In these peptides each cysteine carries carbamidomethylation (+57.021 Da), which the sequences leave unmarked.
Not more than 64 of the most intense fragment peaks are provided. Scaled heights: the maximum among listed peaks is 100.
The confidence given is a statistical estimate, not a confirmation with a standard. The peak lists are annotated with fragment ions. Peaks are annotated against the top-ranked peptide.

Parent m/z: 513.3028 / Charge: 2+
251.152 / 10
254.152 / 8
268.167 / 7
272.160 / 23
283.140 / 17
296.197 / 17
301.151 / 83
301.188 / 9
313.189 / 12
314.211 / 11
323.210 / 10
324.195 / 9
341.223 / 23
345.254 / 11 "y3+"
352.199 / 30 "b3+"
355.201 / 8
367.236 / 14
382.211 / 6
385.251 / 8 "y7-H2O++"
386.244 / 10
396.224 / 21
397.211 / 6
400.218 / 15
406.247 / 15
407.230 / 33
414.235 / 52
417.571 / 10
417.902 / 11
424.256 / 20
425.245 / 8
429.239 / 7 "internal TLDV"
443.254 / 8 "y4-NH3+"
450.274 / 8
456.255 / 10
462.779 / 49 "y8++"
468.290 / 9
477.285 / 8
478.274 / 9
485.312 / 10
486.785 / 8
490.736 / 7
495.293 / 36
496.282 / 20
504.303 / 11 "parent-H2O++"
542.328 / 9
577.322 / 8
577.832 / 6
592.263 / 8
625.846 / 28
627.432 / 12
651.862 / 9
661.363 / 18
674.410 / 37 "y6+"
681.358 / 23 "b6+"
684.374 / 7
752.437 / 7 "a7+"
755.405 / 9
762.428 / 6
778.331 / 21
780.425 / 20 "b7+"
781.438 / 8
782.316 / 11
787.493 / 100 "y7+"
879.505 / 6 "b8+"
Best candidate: THLTLDVVK 99%
Mods: none
Formula: C46H80N12O14
Theoretical neutral mass: 1024.5917 Da
Bonds covered: 6 of 8
Protein match: UDP-glucose 4-epimerase (MXAN_5039, Q1D2C9)
Residues: 94-102
Neutral mass: 1024.591 Da
Residues the ladder does not order: T4-D6

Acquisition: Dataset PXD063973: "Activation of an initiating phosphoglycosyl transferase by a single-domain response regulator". Sample from Myxococcus xanthus DK 1622. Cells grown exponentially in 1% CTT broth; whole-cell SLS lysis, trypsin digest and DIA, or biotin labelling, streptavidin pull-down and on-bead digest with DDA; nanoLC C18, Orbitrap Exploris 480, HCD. Recorded for this sample: strain: DK1622 background; material: cells. Protein digestion was performed with trypsin. Acquisition: HCD on Orbitrap Exploris 480.